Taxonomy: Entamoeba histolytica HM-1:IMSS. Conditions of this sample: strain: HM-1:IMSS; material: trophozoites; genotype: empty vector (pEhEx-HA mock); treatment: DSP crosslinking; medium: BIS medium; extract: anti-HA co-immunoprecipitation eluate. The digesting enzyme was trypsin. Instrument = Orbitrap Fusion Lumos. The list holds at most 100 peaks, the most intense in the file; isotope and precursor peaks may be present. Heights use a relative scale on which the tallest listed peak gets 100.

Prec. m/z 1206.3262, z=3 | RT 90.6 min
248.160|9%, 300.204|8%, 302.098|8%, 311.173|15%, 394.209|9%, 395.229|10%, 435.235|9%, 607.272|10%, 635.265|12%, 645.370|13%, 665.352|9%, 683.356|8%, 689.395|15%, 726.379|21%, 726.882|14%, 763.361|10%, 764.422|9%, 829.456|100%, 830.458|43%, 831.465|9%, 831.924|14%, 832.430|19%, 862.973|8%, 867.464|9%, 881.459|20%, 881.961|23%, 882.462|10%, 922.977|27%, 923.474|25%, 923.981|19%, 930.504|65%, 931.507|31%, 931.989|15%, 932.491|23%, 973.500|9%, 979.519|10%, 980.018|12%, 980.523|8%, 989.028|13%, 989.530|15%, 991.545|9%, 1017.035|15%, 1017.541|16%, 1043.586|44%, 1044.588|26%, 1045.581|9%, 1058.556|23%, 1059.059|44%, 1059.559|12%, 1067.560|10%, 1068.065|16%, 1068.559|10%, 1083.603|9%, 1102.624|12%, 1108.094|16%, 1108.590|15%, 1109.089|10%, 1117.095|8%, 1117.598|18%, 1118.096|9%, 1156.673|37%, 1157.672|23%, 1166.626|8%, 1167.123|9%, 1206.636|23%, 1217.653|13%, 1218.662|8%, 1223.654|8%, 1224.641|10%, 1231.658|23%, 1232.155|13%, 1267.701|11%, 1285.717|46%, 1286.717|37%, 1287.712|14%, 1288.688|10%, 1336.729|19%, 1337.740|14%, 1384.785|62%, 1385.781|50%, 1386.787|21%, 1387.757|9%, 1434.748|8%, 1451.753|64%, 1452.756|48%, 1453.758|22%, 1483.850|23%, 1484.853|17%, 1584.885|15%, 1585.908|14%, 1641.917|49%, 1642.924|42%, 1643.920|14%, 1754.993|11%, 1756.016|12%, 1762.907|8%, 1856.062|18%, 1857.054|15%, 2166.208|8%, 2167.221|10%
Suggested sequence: YAN[Deamidated]GEVKPIHILDPNVTLGTVVELLTPSHLFTK
How sure: very likely, 90%
Other possibilities: none
PTMs: deamidation on N3
Chemical formula: C167H266N40O49
Calculated mass: 3615.9552 Da
Explained intensity: 86%
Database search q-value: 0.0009
Precursor neutral mass: 3615.957 Da
Residues whose order the peaks leave open: Y1-V6, P8-I9, H10-I11, P14-N15, P27-S28, H29-L30, T32-K33
Fragment ions:
m/z 248.160: y2
m/z 395.229: y3
m/z 645.370: y5
m/z 829.456: y7
m/z 930.504: y8
m/z 1043.586: y9
m/z 1156.673: y10
m/z 1285.717: y11
m/z 1384.785: y12
m/z 1483.850: y13
m/z 1584.885: y14
m/z 1641.917: y15
m/z 1754.993: y16
m/z 1856.062: y17
m/z 2166.208: y20
m/z 1083.603: y20^2+
m/z 635.265: b6
m/z 763.361: b7
m/z 973.500: b9
m/z 1223.654: b11
m/z 1336.729: b12
m/z 1451.753: b13
m/z 726.379: b13^2+
m/z 831.924: b15^2+
m/z 881.459: b16^2+
m/z 931.989: b17^2+
m/z 1017.035: b19^2+
m/z 1067.560: b20^2+
m/z 1117.095: b21^2+
m/z 1166.626: b22^2+
m/z 1267.701: y11-H2O
m/z 922.977: b17-H2O^2+
m/z 979.519: b18-H2O^2+
m/z 1058.556: b20-H2O^2+
m/z 1059.059: b20-NH3^2+
m/z 1108.094: b21-H2O^2+
m/z 607.272: a6
m/z 302.098: internal N[Deamidated]GE
m/z 311.173: internal PNV
m/z 435.235: internal PSHL
m/z 689.395: internal PIHILD
m/z 726.882: b13^2+ iso1
m/z 830.458: y7 iso1
m/z 831.465: y7 iso2
m/z 832.430: b15^2+ iso1
m/z 881.961: b16^2+ iso1
m/z 882.462: b16^2+ iso2
m/z 923.474: b17-H2O^2+ iso1
m/z 923.981: b17-H2O^2+ iso2
m/z 931.507: y8 iso1
m/z 932.491: b17^2+ iso1
m/z 980.018: b18-H2O^2+ iso1
m/z 980.523: b18-H2O^2+ iso2
m/z 1017.541: b19^2+ iso1
m/z 1044.588: y9 iso1
m/z 1059.559: b20-NH3^2+ iso1
m/z 1068.065: b20^2+ iso1
m/z 1068.559: b20^2+ iso2
m/z 1108.590: b21-H2O^2+ iso1
m/z 1109.089: b21-H2O^2+ iso2
m/z 1117.598: b21^2+ iso1
m/z 1118.096: b21^2+ iso2
m/z 1157.672: y10 iso1
m/z 1167.123: b22^2+ iso1
m/z 1286.717: y11 iso1
m/z 1287.712: y11 iso2
m/z 1337.740: b12 iso1
m/z 1385.781: y12 iso1
m/z 1386.787: y12 iso2
m/z 1452.756: b13 iso1
m/z 1453.758: b13 iso2
m/z 1484.853: y13 iso1
m/z 1642.924: y15 iso1
m/z 1643.920: y15 iso2
m/z 1857.054: y17 iso1
m/z 2167.221: y20 iso1